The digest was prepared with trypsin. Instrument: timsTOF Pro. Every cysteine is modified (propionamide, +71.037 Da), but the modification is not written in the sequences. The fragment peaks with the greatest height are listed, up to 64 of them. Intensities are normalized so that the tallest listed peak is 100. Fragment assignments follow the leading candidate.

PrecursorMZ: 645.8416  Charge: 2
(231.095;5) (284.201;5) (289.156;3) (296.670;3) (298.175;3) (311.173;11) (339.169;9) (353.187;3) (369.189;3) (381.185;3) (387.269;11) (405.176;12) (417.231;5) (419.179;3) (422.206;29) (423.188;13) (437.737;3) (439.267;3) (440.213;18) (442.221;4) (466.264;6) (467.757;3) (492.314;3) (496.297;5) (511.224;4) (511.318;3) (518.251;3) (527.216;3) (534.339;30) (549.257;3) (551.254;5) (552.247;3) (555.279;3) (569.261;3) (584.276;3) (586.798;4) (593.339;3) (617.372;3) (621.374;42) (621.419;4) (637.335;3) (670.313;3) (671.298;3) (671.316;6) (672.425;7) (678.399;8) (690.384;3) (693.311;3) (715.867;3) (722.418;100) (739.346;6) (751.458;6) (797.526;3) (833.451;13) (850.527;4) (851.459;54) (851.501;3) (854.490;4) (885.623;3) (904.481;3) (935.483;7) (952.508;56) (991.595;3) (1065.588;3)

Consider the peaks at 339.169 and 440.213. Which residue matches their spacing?
Spacing 101.044 -> threonine (T), residue mass 101.048.

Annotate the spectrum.
387.269 y3 | 534.339 y4 | 621.374 y5 | 722.418 y6 | 851.459 y7 | 952.508 y8 | 1065.588 y9 | 339.169 b3 | 440.213 b4 | 569.261 b5 | 670.313 b6 | 833.451 y7-H2O | 417.231 y7-H2O++ | 935.483 y8-NH3 | 467.757 y8-H2O++ | 422.206 b4-H2O | 423.188 b4-NH3 | 551.254 b5-H2O | 311.173 a3 | 637.335 parent-NH3++ | 419.179 internal TETS

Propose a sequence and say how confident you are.
[Gln->pyro-Glu]-QNITETSFVLR
Estimated confidence: almost certain, 99%
Other contenders: none

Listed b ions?
b3, b4, b5 and b6.

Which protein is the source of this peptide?
Syntaxin-binding protein 5 (STXBP5, Q5T5C0), residues 937 to 947.

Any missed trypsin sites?
None.